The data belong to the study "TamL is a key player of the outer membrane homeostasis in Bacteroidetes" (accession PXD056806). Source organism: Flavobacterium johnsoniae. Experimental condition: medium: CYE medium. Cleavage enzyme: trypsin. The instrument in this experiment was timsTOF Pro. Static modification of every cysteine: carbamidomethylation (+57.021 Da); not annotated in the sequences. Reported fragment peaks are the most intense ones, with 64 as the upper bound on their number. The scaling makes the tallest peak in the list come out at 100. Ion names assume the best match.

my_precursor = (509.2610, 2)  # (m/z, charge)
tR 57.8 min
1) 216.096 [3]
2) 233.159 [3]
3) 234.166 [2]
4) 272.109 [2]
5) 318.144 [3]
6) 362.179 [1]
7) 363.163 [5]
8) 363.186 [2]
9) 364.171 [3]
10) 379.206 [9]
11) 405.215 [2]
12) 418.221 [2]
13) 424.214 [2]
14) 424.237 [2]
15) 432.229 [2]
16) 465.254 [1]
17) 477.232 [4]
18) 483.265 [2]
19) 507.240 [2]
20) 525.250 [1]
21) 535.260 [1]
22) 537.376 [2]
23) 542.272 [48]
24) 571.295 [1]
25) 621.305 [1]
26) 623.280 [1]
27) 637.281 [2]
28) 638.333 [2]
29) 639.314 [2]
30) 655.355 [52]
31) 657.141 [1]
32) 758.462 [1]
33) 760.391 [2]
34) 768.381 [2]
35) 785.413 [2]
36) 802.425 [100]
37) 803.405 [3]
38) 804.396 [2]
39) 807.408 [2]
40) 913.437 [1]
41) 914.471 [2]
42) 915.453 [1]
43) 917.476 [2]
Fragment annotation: 379.206 is y3 +FGR | 542.272 is y4 +Y | 655.355 is y5 +I | 802.425 is y6 +F | 216.096 is b2 +SQ | 363.163 is b3 +F | 639.314 is b5 +IY | 362.179 is y3-NH3 | 525.250 is y4-NH3 | 638.333 is y5-NH3 | 621.305 is b5-H2O | 768.381 is b6-H2O
Proposed peptide: SQFIYFGR, very high
Modified residues: none; Molecular formula: C49H68N12O12; Error: -0.5 ppm; Cleavages seen: 4 of 7; Protein match: Uncharacterized protein (SAMN05444388_11023, A0A1M5SJM9); Protein positions: 60-67; Peptide ends: one end was not made by the enzyme; Residues the ladder does not order: S1-Q2, F6-R8